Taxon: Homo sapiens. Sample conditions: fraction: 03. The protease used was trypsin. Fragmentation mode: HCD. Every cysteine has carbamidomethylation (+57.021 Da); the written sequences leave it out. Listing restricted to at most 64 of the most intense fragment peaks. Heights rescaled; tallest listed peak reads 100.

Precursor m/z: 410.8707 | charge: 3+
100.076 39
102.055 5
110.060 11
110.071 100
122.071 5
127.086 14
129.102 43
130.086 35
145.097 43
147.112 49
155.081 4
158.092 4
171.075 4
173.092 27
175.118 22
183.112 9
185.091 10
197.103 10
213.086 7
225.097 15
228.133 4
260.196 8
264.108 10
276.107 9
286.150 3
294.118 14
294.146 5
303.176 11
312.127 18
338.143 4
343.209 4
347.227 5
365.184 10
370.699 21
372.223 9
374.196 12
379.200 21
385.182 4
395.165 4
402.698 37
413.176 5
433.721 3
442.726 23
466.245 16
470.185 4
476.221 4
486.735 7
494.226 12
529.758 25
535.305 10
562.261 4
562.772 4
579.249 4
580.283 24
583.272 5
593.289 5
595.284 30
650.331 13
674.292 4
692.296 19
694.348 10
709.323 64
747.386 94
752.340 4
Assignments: y1 +K 147.11; y2 +L 260.20; y3 +S 347.23; y5 +ST 535.31; y6 +N[+0.9840] 650.33; y7 +P 747.39; y7^2 374.20; y8^2 +H 442.73; y10^2 +SS 529.76; y11^2 +T 580.28; b2 +AT 173.09; y1-18 129.10; y1-17 130.09; y8-18^2 433.72; b2-18 155.08; a2 145.10; PN[+0.9840]-28 internal 185.09; SH-28 internal 197.10; PN[+0.9840] internal 213.09; SH internal 225.10; SSH-18 internal 294.12; SSH internal 312.13; TSSH internal 413.18; H immonium 110.07
What it could be:
* ATSSHPN[+0.9840]STSLK, probability 99%
Modified residues: deamidation on N7; Elemental formula: C50H83N15O21; Theoretical neutral mass: 1229.5888 Da; Precursor mass error: +1.2 ppm; Intensity explained: 56%; Bonds covered: 9 of 11; From protein: E3 ubiquitin/ISG15 ligase TRIM25 (TRIM25, Q14258); Location: 426-437; Species: Homo sapiens; Precursor neutral mass: 1229.590 Da